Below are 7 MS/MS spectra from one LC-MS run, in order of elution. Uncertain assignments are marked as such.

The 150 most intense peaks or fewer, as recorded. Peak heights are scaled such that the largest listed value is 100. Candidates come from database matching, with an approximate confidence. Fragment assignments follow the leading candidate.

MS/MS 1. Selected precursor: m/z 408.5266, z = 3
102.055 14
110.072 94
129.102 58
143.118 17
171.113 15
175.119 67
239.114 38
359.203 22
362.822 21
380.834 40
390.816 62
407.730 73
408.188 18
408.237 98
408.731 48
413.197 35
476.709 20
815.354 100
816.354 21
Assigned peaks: 175.12 is y1, 359.20 is y3, 815.35 is y7, 476.71 is y8^2, 171.11 is b2, 143.12 is a2, 239.11 is int TH, 102.06 is imm E, 110.07 is imm H, 816.35 is y7 isotope
Sequence: VATHPDDEPSR (fairly confident, 90%)
Modifications: none
Molecular formula: C50H78N16O20
Theoretical neutral mass: 1222.5578 Da
Explained intensity: 47%
Bonds covered: 5 of 10

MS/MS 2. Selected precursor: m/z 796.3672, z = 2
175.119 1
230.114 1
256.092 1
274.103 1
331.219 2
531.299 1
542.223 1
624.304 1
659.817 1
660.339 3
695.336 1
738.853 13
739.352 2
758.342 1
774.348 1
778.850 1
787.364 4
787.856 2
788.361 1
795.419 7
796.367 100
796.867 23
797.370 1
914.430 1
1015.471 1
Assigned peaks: 175.12 is y1, 331.22 is y2, 531.30 is y4, 660.34 is y5, 624.30 is y12^2, 659.82 is y13^2, 695.34 is y14^2, 738.85 is y15^2, 274.10 is b3, 758.34 is y6-NH3, 914.43 is y8-NH3, 1015.47 is y9-NH3, 256.09 is b3-H2O, 542.22 is b7-H2O, 787.36 is p-H2O^2, 796.37 is p^2, 230.11 is int SAA, 739.35 is y15^2 isotope, 796.87 is p^2 isotope, 797.37 is p^2 2nd isotope
Sequence: DSAAGSATGVDEAERR (confident, 98%)
Modifications: none
Molecular formula: C61H102N22O28
Theoretical neutral mass: 1590.7234 Da
Explained intensity: 93%
Bonds covered: 8 of 15

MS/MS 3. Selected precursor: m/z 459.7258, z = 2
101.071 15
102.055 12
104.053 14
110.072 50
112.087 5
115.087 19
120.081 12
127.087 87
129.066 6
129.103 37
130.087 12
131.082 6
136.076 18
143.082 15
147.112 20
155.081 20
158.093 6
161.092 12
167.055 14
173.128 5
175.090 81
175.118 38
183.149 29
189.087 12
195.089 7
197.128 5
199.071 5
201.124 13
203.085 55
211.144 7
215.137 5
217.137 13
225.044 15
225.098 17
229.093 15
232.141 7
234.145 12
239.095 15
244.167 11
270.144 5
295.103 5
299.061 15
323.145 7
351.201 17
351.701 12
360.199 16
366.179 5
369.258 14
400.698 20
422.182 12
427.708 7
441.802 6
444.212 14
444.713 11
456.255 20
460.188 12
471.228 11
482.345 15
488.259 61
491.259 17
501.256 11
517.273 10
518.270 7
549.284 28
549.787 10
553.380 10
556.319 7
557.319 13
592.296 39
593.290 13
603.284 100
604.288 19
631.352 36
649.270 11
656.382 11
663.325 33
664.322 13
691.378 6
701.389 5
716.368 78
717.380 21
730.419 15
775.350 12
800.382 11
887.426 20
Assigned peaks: 175.12 is y1, 360.20 is y3, 488.26 is y4, 603.28 is y5, 716.37 is y6, 203.09 is b2, 158.09 is y1-NH3, 471.23 is y4-NH3, 175.09 is a2, 101.07 is imm Q, 104.05 is imm M, 112.09 is imm R-NH3, 604.29 is y5 isotope
Sequence: AMIDQANR (fairly confident, 90%)
Modifications: none
Molecular formula: C36H63N13O13S
Theoretical neutral mass: 917.4389 Da
Explained intensity: 31%
Bonds covered: 5 of 7

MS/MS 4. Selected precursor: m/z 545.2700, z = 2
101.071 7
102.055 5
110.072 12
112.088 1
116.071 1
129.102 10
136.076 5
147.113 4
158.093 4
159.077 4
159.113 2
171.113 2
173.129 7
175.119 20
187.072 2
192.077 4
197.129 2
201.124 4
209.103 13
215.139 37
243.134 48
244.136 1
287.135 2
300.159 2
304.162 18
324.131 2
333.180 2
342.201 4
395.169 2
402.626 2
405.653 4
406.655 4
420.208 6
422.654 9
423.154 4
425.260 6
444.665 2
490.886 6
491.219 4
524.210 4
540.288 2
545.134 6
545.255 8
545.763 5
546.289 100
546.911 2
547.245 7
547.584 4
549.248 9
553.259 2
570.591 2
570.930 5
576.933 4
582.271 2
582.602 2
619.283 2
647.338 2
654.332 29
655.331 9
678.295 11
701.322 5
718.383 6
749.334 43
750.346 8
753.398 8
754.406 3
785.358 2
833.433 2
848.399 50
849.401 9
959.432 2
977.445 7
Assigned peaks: -
Sequence: unidentified

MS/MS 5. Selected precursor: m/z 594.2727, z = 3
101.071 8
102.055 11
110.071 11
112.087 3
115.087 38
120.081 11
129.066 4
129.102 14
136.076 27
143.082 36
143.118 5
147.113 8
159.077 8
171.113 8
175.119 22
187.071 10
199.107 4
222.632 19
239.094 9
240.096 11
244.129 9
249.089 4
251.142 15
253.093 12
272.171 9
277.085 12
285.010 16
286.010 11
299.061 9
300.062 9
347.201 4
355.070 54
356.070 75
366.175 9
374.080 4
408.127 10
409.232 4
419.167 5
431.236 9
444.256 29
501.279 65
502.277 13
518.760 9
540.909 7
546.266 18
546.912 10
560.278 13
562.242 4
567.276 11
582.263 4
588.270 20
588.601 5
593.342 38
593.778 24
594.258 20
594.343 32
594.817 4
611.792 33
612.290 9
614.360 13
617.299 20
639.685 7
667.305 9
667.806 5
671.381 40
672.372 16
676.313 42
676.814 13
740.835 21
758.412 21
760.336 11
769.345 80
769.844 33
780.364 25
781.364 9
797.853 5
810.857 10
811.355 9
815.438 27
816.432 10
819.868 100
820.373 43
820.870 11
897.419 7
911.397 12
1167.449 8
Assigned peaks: -
Sequence: unassigned

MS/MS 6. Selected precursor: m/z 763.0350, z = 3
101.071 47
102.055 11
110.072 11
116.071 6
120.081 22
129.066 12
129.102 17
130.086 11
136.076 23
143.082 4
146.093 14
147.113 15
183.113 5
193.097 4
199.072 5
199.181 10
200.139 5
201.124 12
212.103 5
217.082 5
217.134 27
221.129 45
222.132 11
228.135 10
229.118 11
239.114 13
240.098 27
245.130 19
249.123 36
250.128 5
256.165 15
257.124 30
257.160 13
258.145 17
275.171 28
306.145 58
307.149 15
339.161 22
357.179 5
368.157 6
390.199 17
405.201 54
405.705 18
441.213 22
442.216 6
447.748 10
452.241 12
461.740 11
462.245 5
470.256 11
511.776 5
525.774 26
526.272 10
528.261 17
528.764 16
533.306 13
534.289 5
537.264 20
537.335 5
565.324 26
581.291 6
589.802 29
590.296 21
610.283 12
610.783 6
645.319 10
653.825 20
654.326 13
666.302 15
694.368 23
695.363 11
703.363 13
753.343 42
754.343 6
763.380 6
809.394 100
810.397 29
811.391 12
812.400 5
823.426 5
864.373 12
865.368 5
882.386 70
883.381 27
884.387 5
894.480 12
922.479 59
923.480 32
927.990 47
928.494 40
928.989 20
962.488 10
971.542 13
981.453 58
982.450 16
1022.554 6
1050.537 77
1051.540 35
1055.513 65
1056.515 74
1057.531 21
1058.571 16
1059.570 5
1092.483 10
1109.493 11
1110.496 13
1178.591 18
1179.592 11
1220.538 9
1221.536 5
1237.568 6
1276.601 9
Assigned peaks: -
Sequence: none found

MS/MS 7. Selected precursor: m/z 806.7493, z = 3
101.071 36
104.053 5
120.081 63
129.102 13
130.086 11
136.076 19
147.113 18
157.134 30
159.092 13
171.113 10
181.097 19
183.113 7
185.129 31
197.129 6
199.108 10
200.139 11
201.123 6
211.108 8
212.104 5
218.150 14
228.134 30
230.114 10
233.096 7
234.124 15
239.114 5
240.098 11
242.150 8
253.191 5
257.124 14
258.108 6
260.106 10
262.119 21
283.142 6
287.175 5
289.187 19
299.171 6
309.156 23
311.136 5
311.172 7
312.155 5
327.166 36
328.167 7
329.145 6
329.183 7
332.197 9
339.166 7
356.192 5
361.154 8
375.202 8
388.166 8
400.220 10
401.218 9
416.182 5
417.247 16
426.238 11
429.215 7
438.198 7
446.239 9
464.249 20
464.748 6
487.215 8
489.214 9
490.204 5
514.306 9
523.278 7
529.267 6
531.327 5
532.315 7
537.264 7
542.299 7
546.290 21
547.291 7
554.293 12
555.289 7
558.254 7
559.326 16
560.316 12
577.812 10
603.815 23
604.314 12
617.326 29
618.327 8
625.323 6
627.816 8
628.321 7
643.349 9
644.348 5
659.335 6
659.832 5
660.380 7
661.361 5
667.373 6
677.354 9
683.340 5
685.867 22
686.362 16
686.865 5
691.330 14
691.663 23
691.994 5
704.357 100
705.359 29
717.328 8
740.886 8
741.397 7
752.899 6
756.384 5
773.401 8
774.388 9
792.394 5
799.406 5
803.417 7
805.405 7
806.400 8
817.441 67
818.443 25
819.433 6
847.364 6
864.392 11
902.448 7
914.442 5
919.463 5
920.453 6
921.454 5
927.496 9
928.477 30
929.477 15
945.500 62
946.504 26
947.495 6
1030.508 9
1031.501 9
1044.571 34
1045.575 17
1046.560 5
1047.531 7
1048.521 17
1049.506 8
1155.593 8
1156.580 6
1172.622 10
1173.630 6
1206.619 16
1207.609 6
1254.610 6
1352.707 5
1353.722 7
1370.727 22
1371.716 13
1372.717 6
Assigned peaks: -
Sequence: no confident match
Part of the spectrum fits: ALFNLTMQQPTQVQLSAEQAAK, 3+, precursor 806.42. Ions: 147.11 is y1, 185.13 is b2, 218.15 is y2, 289.19 is y3, 332.20 is b3, 417.25 is y4, 446.24 is b4, 546.29 is y5, 559.33 is b5, 617.33 is y6, 704.36 is y7, 817.44 is y8, 945.50 is y9, 1044.57 is y10, 1047.53 is b9, 1172.62 is y11, 1370.73 is y13

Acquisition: The sample was obtained from Toxoplasma gondii RH. The study sought to identify conoid-associated proteins in Toxoplasma gondii tachyzoites by proximity biotinylation (BioID). Three apical bait proteins (SAS6L, RNG2, MORN3) were fused to the biotin ligase BirA*, and streptavidin-enriched proteins were compared with those from the untagged parental line by label-free spectral counting. Sample details: strain: RH Δku80 TATi; material: tachyzoites; treatment: biotin; dose: 150 µM; time: 24 h; medium: ED1 medium in human foreskin fibroblasts; extract: streptavidin pulldown. Enzyme: trypsin. Instrument for these spectra: Q Exactive.